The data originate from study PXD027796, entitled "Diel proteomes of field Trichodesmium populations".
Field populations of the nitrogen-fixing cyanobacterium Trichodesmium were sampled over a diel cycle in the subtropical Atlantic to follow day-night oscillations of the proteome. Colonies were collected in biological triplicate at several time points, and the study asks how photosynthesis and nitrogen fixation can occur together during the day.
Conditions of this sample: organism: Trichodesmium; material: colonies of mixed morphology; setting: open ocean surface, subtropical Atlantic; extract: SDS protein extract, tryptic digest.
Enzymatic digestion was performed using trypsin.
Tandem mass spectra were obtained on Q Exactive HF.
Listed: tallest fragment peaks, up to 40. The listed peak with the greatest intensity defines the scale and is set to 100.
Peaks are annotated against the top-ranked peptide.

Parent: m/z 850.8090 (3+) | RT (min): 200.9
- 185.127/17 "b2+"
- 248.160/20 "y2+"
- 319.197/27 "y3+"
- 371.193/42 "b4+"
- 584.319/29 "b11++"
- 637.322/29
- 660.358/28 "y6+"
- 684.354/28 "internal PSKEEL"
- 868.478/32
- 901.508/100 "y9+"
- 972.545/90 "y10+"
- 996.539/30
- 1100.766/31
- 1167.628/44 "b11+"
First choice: AIADLPSKEELLAQVAGAINNIATK - 90%
Elemental formula: C112H192N30O37 | Error: -0.5 ppm | Intensity explained: 78% | Order taken from the database: A1-I2, A3-D4, L5-L11, L12-V15, G17-I19, N20-I22, T24-K25